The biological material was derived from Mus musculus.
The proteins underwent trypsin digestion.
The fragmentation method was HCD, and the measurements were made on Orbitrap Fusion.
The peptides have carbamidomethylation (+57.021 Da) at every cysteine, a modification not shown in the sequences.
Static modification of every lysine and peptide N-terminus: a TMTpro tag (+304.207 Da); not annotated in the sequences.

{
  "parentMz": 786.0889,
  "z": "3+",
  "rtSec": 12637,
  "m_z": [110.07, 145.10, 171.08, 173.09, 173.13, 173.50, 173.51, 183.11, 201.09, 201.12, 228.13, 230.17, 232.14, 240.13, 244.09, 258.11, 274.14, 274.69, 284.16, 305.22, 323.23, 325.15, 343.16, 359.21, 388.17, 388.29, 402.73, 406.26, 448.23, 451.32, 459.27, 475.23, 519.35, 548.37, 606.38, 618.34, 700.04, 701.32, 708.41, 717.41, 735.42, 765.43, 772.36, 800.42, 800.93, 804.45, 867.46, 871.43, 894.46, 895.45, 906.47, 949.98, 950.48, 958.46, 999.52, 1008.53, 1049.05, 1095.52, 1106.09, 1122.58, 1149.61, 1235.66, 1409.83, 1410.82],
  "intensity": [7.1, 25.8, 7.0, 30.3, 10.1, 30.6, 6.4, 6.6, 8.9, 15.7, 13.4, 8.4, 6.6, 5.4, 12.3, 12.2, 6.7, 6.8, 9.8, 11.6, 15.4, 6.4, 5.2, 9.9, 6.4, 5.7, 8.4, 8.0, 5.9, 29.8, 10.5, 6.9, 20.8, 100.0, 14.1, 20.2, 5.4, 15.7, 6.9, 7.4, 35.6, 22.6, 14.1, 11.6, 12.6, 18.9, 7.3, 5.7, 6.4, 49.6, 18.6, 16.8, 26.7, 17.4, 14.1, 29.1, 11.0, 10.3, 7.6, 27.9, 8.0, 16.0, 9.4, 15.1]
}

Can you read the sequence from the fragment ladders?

The precursor has m/z 786.0889 and charge 3+, which gives a neutral mass of 2355.245 Da.

The y series goes from the C-terminus, and its starting value is water plus a proton (19.018):
y1 451.32: +432.30 = K(+304.21)
y2 548.37: +97.05 = P
y3 708.41: +160.04 = C(+57.02)
y4 765.43: +57.02 = G
y5 894.46: +129.03 = E
From: last y ion; to: whole peptide (MH+); difference: 1461.79 = an unresolved gap

The b series is read from the N-terminus and starts from a proton (1.007):
b1 406.26: +405.25 = T with the terminal +304.21
b2 519.35: +113.09 = L/I
b3 606.38: +87.03 = S
b4 735.42: +129.04 = E
b5 895.45: +160.03 = C(+57.02)
b7 1122.58: +227.13 = a mass that would fit A + R, or L/I + N, or Q + V
b8 1235.66: +113.08 = L/I

Given the precursor mass, the b ion at 1235.66 and the y ion at 894.46 break bonds that are 227.14 apart: a mass that would fit A + R, or L/I + N, or Q + V

From these steps alone: TLSEC[227.13]L[227.14]EGCPK. L stands for leucine or isoleucine, which have the same mass.

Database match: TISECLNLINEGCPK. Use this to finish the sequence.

227.13 = LN (calculated 227.127)
227.14 = IN (calculated 227.127)
Its calculated mass is 2355.242 Da, and the precursor gives 2355.245.

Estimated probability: 0.99
Annotation: 451.32 (y1), 548.37 (y2), 274.69 (y2++), 708.41 (y3), 765.43 (y4), 894.46 (y5), 406.26 (b1), 519.35 (b2), 606.38 (b3), 735.42 (b4), 895.45 (b5), 1122.58 (b7), 1235.66 (b8), 717.41 (b4-H2O), 867.46 (a5), 388.17 (int CLN), 305.22 (whole tag)